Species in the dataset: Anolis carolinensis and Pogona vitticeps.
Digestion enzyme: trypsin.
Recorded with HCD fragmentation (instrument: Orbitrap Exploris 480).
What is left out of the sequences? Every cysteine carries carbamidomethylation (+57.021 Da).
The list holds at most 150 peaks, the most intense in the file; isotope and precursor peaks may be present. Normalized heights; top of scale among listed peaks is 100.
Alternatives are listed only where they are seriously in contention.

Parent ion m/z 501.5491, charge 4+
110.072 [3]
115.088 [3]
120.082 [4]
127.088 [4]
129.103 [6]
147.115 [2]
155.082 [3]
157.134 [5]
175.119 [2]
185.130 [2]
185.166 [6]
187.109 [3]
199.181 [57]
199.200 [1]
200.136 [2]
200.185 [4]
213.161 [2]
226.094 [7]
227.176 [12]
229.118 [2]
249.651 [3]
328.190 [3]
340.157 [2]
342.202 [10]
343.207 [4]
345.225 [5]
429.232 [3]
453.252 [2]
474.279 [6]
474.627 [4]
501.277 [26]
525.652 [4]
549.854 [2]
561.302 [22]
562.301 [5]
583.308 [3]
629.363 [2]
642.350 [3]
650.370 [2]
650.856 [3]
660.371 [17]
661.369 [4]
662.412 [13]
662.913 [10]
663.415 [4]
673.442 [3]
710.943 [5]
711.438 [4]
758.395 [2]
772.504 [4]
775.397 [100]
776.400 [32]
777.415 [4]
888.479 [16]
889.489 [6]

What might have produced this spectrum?
VLDTPGPPQNLVVKEIRK, 99%

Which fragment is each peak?
662.412 is y11++, 662.913 is y11++ iso1, 129.103 is y1-H2O, 185.166 is a2, 710.943 is y12++, 772.504 is y6, 525.652 is y14+++, 663.415 is y11++ iso2, 777.415 is b8, 711.438 is y12++ iso1, 429.232 is b4, 673.442 is y5, 328.190 is b3, 583.308 is b6, 213.161 is b2, 147.115 is y1, 549.854 is y9++, 200.136 is y3-NH3++

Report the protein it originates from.
Titin (A0A803T159, Anolis carolinensis), residues 770 to 787 (other genes whose proteins hold it: 1).

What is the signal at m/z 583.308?
Peak m/z 583.308 -> b6: the first 6 residues (VLDTPG), charge 1+.

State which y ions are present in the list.
y1, y5, y6, y9, y11, y12 and y14.